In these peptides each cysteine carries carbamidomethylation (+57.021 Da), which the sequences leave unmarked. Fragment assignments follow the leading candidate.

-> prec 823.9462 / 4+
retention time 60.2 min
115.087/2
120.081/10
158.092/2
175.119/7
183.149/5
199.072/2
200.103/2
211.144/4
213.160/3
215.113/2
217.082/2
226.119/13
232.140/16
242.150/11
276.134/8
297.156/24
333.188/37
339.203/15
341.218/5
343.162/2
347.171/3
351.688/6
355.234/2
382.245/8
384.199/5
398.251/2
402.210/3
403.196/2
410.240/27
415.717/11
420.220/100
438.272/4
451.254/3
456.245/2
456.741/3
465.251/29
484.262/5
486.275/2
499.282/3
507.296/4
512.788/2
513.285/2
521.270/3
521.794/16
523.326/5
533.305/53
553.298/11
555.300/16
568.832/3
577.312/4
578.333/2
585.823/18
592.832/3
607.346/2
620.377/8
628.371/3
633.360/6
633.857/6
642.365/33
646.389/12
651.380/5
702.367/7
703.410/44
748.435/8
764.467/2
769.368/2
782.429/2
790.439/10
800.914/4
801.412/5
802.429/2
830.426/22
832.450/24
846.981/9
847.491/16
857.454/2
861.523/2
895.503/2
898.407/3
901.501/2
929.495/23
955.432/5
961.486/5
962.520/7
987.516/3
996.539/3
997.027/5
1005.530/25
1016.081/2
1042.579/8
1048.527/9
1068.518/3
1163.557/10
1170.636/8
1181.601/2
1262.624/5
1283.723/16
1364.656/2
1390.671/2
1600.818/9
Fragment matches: 175.119 y1+, 232.140 y2+, 333.188 y3+, 420.220 y4+, 533.305 y5+, 646.389 y6+, 703.410 y7+, 832.450 y8+, 961.486 y9+, 1048.527 y10+, 1163.557 y11+, 1262.624 y12+, 1390.671 y13+, 1600.818 y15+, 800.914 y15++, 857.454 y16++, 1005.530 y19++, 484.262 b5+, 555.300 b6+, 702.367 b7+, 351.688 b7++, 830.426 b8+, 415.717 b8++, 929.495 b9+, 465.251 b9++, 1042.579 b10+, 521.794 b10++, 1170.636 b11+, 585.823 b11++, 1283.723 b12+, 642.365 b12++, 790.439 b15++, 846.981 b16++, 895.503 b17++, 1016.081 b19++, 158.092 y1-NH3+, 215.113 y2-NH3+, 402.210 y4-H2O+, 403.196 y4-NH3+, 456.245 b9-H2O++, 456.741 b9-NH3++, 512.788 b10-H2O++, 513.285 b10-NH3++, 577.312 b11-NH3++, 633.360 b12-H2O++, 633.857 b12-NH3++, 802.429 a8+, 901.501 a9+, 183.149 internal LP-CO, 199.072 internal SE-H2O, 200.103 internal QA, 211.144 internal LP, 213.160 internal VL, 217.082 internal SE, 226.119 internal PQ, 242.150 internal LQ, 276.134 internal FQ, 297.156 internal PQA, 339.203 internal QLP, 341.218 internal QVL, 343.162 internal QVD, 347.171 internal AFQ, 355.234 internal LQL, 410.240 internal LPQA, 438.272 internal PIQV, 507.296 internal PQALP, 553.298 internal PIQVD, 620.377 internal PQALPI, 120.081 imm(F), 801.412 y15++ M+1
Ranked matches:
* RQAGAAFQVLQLPQALPIQVDSEEGLLSTGR (very high)
Modifications: none
Elemental formula: C144H238N42O46
Mass error: -0.6 ppm
Bonds covered: 24 of 30
Protein: Protocadherin-12 (PCDH12, Q9NPG4)
Position in protein: 60-90
Observed mass: 3291.756 Da
Residues whose order the peaks leave open: R1-A5, P13-A15

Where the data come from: Sample origin: Homo sapiens. The sample was digested using trypsin. Peptides were fragmented with HCD.